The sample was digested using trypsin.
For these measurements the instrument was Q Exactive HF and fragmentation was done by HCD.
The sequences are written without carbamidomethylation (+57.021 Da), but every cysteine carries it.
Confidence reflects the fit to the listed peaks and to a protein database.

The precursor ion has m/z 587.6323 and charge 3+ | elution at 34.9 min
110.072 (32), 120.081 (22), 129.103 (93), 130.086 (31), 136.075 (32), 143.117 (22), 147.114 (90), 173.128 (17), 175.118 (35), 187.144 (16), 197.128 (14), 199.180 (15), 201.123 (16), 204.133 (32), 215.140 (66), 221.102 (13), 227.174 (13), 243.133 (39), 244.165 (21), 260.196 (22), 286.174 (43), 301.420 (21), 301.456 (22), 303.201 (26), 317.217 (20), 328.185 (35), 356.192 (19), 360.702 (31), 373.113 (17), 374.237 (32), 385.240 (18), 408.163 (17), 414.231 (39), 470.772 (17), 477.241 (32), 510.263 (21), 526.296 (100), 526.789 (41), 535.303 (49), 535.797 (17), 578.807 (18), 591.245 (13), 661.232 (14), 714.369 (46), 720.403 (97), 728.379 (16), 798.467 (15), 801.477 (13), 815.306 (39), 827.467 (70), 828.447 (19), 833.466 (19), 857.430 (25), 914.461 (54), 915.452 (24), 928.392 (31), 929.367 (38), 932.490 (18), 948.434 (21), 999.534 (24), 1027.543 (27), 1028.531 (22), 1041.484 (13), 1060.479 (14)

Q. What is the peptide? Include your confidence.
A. KCPDCPGLLPLHEPK
Assignment confidence: secure, 99%

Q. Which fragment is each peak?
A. [(720.403, "y6+"), (129.103, "y1-H2O+"), (147.114, "y1+"), (815.306, "b7+"), (477.241, "internal PLHE"), (110.072, "imm H"), (130.086, "y1-NH3+"), (928.392, "b8+"), (360.702, "y6++"), (244.165, "y2+"), (510.263, "y4+"), (373.113, "internal CPD"), (408.163, "b7++"), (728.379, "y13-NH3++"), (661.232, "b5+"), (1041.484, "b9+")]

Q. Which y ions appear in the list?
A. y1, y2, y4 and y6.

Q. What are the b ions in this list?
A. b5, b7, b8 and b9.

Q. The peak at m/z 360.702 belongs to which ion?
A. The signal at m/z 360.702 corresponds to y6++, namely the last 6 residues (PLHEPK), charge 2+.

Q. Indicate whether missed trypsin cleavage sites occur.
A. 1 missed, following K1.